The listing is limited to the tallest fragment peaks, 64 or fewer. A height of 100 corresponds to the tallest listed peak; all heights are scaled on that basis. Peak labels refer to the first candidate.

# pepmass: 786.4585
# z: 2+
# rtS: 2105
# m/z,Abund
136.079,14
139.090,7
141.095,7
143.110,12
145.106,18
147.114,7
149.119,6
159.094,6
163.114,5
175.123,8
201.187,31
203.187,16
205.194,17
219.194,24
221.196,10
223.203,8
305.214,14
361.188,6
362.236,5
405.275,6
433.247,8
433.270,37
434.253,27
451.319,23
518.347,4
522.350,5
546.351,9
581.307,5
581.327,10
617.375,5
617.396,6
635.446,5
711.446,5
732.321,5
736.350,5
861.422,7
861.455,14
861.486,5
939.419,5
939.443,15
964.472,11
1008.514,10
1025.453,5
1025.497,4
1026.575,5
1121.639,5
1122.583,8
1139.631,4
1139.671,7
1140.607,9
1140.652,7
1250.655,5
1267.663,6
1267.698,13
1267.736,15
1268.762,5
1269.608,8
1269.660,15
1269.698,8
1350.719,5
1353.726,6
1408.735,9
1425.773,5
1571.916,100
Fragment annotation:
305.214: whole tag
405.275: a1
433.270: b1
451.319: y1
546.351: b2
617.396: b3
861.455: b5
1008.514: b6
1026.575: y6
1121.639: y7-H2O
1139.671: y7
1571.916: precursor
Top hit: [+304.2054]-QLAEDFLK[+304.2054]
Reliability: high, 99%
Chemical formula: C58[13C]14H118N16[15N]2O20
Monoisotopic mass: 1570.9180 Da
Backbone bonds with an ion: 6 of 7
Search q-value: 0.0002
Protein: Probable ATP-dependent RNA helicase DDX5 (DDX5, A0ABI7ZW51)
Position in protein: 303-310
Species: Felis catus
Order not shown by the fragments: E4-D5

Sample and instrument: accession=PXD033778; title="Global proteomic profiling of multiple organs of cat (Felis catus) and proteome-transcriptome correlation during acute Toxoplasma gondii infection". The sample material stems from Felis catus. Conditions of this sample: time: 7 days post-infection. Peptides were generated by digestion with trypsin. Instrument for these spectra: TripleTOF 5600.